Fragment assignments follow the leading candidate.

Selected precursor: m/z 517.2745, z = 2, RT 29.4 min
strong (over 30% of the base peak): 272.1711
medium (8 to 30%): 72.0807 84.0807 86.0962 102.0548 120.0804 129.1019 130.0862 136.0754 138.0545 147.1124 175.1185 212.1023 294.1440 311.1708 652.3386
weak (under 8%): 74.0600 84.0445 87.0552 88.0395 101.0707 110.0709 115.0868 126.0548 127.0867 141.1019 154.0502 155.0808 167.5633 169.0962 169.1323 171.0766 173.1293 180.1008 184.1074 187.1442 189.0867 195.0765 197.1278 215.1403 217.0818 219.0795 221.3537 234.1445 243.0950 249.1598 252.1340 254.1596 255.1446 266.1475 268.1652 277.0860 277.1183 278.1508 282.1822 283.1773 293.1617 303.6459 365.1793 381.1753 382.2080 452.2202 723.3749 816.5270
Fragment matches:
72.0807: Imm-V
87.0552: a1
88.0395: Imm-D
141.1019: int(AP-CO)
169.0962: int(AP)
169.1323: int(PV-CO)
175.1185: y1
184.1074: a2
195.0765: b2-NH3
197.1278: int(PV)
212.1023: b2
254.1596: y2-H2O
255.1446: y2-NH3
266.1475: int(PAP)
268.1652: int(PVA)
272.1711: y2
278.1508: y5++
283.1773: a3
293.1617: b3-H2O
294.1440: b3-NH3
311.1708: b3
365.1793: b4-NH3
381.1753: int(PAPD)
382.2080: b4
652.3386: y6
723.3749: y7
Top candidate: NPVAPAPDPR
Probability: 99%
Chemical formula: C45H72N14O14
Precursor mass error: -0.8 ppm
Bond coverage: 6 of 9
Source protein: Small subunit processome component 20 homolog (UTP20, O75691)
Position in protein: 2043-2052
Protein's organism: Homo sapiens

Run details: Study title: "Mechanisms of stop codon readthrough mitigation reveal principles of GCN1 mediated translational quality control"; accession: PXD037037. Species listed for the study: Caenorhabditis elegans and Homo sapiens. Protein cleavage by trypsin. Data were collected with HCD fragmentation on Q Exactive HF.